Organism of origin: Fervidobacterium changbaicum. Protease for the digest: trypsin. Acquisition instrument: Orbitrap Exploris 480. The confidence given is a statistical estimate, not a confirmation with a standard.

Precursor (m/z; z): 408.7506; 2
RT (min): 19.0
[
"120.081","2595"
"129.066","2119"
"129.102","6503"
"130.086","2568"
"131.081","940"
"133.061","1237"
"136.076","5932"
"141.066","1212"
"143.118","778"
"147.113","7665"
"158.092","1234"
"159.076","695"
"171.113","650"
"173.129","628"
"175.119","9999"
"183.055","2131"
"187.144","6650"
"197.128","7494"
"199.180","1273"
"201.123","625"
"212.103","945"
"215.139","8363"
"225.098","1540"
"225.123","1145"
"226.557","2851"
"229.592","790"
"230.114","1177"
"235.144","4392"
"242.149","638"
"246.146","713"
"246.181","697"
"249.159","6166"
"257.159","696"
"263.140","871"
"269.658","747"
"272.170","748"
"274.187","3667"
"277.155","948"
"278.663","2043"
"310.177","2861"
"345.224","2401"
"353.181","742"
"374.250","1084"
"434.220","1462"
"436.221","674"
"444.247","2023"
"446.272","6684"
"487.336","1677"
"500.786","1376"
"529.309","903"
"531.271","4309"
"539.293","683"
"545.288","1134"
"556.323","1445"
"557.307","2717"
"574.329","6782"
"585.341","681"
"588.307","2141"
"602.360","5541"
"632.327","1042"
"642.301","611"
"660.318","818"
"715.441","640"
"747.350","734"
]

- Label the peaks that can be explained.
  - y1, 175.119
- y3, 374.250
- y4, 487.336
- y5, 602.360
- y6, 715.441
- b2, 215.139
- y1-NH3, 158.092
- b2-H2O, 197.128
- a2, 187.144

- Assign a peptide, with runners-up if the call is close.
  {"TLDIAKR": "95%"}

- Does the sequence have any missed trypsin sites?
  1 skipped, after K6.

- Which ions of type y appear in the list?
  y1, y3, y4, y5 and y6.

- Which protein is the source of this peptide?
  Probable glycine dehydrogenase (decarboxylating) subunit 2 (gcvPB, A0ABX5QRC0), residues 389 to 395.

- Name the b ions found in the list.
  b2.